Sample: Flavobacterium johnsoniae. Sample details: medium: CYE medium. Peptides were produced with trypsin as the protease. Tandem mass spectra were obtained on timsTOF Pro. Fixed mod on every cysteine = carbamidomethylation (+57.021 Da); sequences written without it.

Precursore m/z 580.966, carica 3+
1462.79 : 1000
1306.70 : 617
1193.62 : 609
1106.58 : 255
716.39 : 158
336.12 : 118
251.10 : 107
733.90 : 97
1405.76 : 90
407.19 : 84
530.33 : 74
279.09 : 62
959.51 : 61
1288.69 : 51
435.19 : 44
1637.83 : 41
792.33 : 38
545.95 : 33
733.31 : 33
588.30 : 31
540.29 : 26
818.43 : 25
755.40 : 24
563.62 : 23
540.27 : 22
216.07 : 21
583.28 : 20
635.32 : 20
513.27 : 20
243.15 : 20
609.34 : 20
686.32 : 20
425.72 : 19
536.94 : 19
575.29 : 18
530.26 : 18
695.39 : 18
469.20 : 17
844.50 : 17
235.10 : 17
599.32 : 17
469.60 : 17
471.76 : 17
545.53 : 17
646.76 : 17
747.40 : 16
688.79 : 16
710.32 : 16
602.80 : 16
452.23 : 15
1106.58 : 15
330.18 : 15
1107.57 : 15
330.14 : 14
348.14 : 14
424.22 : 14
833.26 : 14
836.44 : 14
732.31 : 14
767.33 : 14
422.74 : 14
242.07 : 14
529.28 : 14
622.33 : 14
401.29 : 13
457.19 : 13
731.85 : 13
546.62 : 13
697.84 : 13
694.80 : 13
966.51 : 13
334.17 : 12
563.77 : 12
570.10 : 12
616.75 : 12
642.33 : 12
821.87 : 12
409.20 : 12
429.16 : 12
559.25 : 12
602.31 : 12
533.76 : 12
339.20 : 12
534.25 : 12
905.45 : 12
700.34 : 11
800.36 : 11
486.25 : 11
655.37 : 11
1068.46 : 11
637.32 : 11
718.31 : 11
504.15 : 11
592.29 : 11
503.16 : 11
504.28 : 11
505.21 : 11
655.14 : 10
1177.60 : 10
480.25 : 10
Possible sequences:
- DYGVISFDKGEEIIR - very strong, 99%
Elemental formula: C78H121N19O26
Calculated mass: 1739.8730 Da
Intensity explained: 72%
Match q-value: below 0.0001
Neutral mass: 1739.876 Da
Residues whose order the peaks leave open: D1-Y2, G10-E11, I13-R15
Interpreted peaks:
* 251.10 = a2
* 279.09 = b2
* 336.12 = b3
* 401.29 = y3
* 407.19 = a4
* 422.74 = y7^2
* 435.19 = b4
* 480.25 = y8^2
* 530.26 = b5-H2O
* 530.33 = y4
* 575.29 = prec-NH3^3
* 588.30 = y10-H2O^2
* 716.39 = y6
* 844.50 = y7
* 959.51 = y8
* 1106.58 = y9
* 1193.62 = y10
* 1288.69 = y11-H2O
* 1306.70 = y11
* 1405.76 = y12
* 1462.79 = y13